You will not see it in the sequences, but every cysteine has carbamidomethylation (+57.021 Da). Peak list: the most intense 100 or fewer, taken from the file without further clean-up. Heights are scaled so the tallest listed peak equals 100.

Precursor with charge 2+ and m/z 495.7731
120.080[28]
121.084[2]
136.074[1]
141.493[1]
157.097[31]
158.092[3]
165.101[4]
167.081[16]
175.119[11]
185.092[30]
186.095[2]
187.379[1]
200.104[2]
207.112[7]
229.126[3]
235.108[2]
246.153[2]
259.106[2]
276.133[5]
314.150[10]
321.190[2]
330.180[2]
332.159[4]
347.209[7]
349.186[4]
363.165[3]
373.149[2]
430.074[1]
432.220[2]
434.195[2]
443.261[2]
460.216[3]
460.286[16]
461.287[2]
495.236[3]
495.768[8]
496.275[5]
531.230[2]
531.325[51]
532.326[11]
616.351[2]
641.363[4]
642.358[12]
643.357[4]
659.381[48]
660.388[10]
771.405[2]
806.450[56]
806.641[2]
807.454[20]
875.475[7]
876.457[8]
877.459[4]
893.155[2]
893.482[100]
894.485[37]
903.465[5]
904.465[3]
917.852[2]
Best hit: PSFQALTAR, 99%
Mods: none; Molecular formula: C44H71N13O13; Share of listed intensity explained: 91%; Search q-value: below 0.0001; Observed mass: 989.532 Da
Identified fragments: imm. F = 120.080, imm. F M+1 = 121.084, a2 = 157.097, y1-17 = 158.092, b2-18 = 167.081, y1 = 175.119, b2 = 185.092, b2 M+1 = 186.095, int. QA = 200.104, int. SF-28 = 207.112, y2-17 = 229.126, int. SF = 235.108, y2 = 246.153, int. FQ = 276.133, b3-18 = 314.150, y6-18^2 = 321.190, y3-17 = 330.180, b3 = 332.159, int. SFQ = 363.165, a4 = 432.220, y4-17 = 443.261, b4 = 460.216, y4 = 460.286, y4 M+1 = 461.287, precursor^2 = 495.768, y5 = 531.325, y5 M+1 = 532.326, y6-18 = 641.363, y6-17 = 642.358, y6-17 M+1 = 643.357, y6 = 659.381, y6 M+1 = 660.388, y7 = 806.450, y7 M+1 = 807.454, y8-18 = 875.475, y8-17 = 876.457, y8-17 M+1 = 877.459, y8 = 893.482, y8 M+1 = 894.485

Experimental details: Organism of origin: Homo sapiens. Sample details: material: L-PRF conditioned medium; extract: conditioned medium, 3 kDa ultrafiltration. Digestion enzyme: trypsin. Data were collected with HCD fragmentation on LTQ Orbitrap Elite.